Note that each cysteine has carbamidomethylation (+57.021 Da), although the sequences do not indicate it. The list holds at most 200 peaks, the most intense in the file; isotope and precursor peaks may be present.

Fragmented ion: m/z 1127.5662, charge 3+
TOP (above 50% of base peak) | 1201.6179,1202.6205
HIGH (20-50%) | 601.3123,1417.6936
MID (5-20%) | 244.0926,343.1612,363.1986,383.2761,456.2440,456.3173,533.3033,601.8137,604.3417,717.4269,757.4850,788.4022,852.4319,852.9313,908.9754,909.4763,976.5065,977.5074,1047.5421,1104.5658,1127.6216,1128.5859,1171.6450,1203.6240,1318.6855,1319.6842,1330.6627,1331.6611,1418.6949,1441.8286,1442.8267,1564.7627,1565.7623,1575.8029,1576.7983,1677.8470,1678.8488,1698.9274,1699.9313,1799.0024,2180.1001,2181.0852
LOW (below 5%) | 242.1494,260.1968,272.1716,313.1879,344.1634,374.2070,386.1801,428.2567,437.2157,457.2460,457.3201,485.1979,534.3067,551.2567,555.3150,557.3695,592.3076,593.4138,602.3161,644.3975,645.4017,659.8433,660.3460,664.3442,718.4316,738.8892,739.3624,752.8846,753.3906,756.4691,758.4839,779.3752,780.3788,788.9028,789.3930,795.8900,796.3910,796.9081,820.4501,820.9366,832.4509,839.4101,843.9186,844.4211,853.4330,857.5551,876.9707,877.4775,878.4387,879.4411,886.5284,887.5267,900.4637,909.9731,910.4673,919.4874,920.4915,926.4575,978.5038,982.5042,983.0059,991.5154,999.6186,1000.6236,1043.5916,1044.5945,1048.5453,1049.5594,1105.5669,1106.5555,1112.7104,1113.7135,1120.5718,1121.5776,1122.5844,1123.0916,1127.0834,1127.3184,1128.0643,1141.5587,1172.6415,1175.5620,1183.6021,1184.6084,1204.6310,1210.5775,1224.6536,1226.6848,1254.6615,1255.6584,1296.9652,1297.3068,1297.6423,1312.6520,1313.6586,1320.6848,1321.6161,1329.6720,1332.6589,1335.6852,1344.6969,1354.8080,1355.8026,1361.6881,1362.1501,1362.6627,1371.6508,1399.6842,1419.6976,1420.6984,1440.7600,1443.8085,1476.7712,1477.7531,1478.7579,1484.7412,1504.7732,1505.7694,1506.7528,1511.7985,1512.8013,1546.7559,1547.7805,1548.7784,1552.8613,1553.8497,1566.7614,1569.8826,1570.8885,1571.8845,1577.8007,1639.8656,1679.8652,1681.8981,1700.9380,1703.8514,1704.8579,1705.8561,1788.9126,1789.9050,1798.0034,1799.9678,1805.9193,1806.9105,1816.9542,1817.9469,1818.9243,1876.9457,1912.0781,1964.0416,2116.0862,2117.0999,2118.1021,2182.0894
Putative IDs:
1) LLRPLYTGEQM(ox)WAQLFSEPGAGSDLAGLSTR (confidence 99%)
Formula: C150H234N40O47S
Calculated mass: 3379.6871 Da
Share of listed intensity explained: 68%
Protein match: Acyl-CoA dehydrogenase (FRAAL0378, Q0RTP4)
Position in protein: 85-115
Order not fixed by the main ion series: L1-R3, P4-L5, T7-E9, G27-L28, S29-R31
Ion assignments:
242.15  internal QL
313.19  internal AQL
363.20  y3+
374.21  internal PLY
383.28  b3+
386.18  internal WAQ
485.20  internal PGAGSD
533.30  y5+
534.31  y5+ isotope
592.31  y13-H2O++
593.41  b5+
601.31  y13++
601.81  y13++ isotope
602.32  y13++ 2nd isotope
604.34  y6+
659.84  b11++
660.35  b11++ isotope
717.43  y7+
718.43  y7+ isotope
752.88  b12++
753.39  b12++ isotope
756.47  b6+
788.40  b13++
788.90  b13++ isotope
832.45  y8+
843.92  b14-NH3++
844.42  b14-NH3++ isotope
852.43  b14++
852.93  b14++ isotope
853.43  b14++ 2nd isotope
900.46  b15-NH3++
908.98  b15++
909.48  b15++ isotope
909.97  b15++ 2nd isotope
910.47  b15++ 3rd isotope
919.49  y9+
920.49  y9+ isotope
976.51  y10+
977.51  y10+ isotope
978.50  y10+ 2nd isotope
982.50  b16++
983.01  b16++ isotope
1043.59  b9+
1044.59  b9+ isotope
1047.54  y11+
1048.55  y11+ isotope
1104.57  y12+
1105.57  y12+ isotope
1121.58  parent-H2O+++
1171.65  b10+
1172.64  b10+ isotope
1183.60  y13-H2O+
1184.61  y13-H2O+ isotope
1201.62  y13+
1202.62  y13+ isotope
1203.62  y13+ 2nd isotope
1204.63  y13+ 3rd isotope
1312.65  y14-H2O+
1313.66  y14-H2O+ isotope
1318.69  b11+
1319.68  b11+ isotope
1320.68  b11+ 2nd isotope
1330.66  y14+
1331.66  y14+ isotope
1332.66  y14+ 2nd isotope
1399.68  y15-H2O+
1417.69  y15+
1418.69  y15+ isotope
1419.70  y15+ 2nd isotope
1420.70  y15+ 3rd isotope
1440.76  b12-CH4SO+
1476.77  a12+
1504.77  b12+
1505.77  b12+ isotope
1511.80  b13-CH4SO+
1512.80  b13-CH4SO+ isotope
1546.76  y16-H2O+
1564.76  y16+
1565.76  y16+ isotope
1566.76  y16+ 2nd isotope
1575.80  b13+
1576.80  b13+ isotope
1577.80  b13+ 2nd isotope
1639.87  b14-CH4SO+
1677.85  y17+
1678.85  y17+ isotope
1679.87  y17+ 2nd isotope
1703.85  b14+
1704.86  b14+ isotope
1705.86  b14+ 2nd isotope
1805.92  y18+
1806.91  y18+ isotope
1816.95  b15+
1817.95  b15+ isotope
1876.95  y19+
2116.09  b18-CH4SO+
2117.10  b18-CH4SO+ isotope
2118.10  b18-CH4SO+ 2nd isotope
2180.10  b18+
2181.09  b18+ isotope
2182.09  b18+ 2nd isotope

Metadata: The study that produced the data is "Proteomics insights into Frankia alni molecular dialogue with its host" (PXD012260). Species: Frankia alni ACN14a. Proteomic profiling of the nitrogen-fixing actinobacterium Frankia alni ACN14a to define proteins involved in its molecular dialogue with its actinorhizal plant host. Sample details: strain: ACN14a. The protein sample was treated with trypsin for digestion. Recorded on Q Exactive.